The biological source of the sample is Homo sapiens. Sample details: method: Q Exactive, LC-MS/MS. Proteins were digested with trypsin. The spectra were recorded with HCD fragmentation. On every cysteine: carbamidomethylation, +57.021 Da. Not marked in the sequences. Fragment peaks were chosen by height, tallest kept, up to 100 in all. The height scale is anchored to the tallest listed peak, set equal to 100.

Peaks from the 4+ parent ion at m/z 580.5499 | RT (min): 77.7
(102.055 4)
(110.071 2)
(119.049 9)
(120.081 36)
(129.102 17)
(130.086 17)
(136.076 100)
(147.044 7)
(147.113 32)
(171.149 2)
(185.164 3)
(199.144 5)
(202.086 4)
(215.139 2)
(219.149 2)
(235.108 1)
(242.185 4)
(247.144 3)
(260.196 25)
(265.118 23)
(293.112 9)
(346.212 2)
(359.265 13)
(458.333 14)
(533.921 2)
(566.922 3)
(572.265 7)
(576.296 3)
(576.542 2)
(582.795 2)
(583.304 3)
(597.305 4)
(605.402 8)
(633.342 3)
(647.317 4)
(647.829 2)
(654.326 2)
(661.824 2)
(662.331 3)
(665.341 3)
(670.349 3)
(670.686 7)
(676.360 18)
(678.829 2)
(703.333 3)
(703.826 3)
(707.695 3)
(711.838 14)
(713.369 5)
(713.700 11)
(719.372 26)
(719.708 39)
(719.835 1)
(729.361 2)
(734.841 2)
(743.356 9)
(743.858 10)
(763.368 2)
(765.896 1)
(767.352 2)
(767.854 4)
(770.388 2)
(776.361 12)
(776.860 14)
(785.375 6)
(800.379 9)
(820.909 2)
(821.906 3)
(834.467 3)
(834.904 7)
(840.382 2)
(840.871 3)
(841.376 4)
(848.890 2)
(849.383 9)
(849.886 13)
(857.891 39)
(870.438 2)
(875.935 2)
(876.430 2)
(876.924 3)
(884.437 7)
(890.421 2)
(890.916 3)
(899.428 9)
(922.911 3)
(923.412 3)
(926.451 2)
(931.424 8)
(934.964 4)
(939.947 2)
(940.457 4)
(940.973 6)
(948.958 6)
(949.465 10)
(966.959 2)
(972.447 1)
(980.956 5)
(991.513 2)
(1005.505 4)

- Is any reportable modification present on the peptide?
  No modification to report.

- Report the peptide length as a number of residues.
  Number of residues: 19.

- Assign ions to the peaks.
  147.113 y1 +K; 260.196 y2 +L; 359.265 y3 +V; 458.333 y4 +V; 605.402 y5 +F; 834.467 y7 +ND; 633.342 y16 3+; 676.360 y17 3+ +E; 719.372 y18 3+ +E; 293.112 b2 +YE; 678.829 b11 2+; 743.356 b12 2+ +E; 800.379 b13 2+ +N; 533.921 b13 3+; 857.891 b14 2+ +D; 572.265 b14 3+; 931.424 b15 2+ +F; 980.956 b16 2+ +V; 129.102 y1-H2O; 130.086 y1-NH3; 242.185 y2-H2O; 734.841 b12-NH3 2+; 848.890 b14-H2O 2+; 849.383 b14-NH3 2+; 922.911 b15-NH3 2+; 972.447 b16-NH3 2+; 265.118 a2; 576.296 parent-NH3 4+; 171.149 int. VV-CO; 199.144 int. VV; 215.139 int. TL; 219.149 int. FV-CO; 247.144 int. FV; 346.212 int. FVV; 102.055 imm(E); 110.071 imm(H); 120.081 imm(F); 136.076 imm(Y); 576.542 parent-NH3 4+ isotope; 719.708 y18 3+ isotope; 743.858 b12 2+ isotope; 849.886 b14-NH3 2+ isotope; 923.412 b15-NH3 2+ isotope

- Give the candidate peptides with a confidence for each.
  #1 YEEEAHRRATLENDFVVLK [secure, 99%]

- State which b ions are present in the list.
  b2, b11, b12, b13, b14, b15 and b16.

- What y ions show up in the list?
  y1, y2, y3, y4, y5, y7, y16, y17 and y18.

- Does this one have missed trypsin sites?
  The missed-cleavage count is 2, with no cut after R7 and R8.

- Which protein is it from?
  Keratin, type II cytoskeletal 78 (KRT78, Q8N1N4), residues 201 to 219.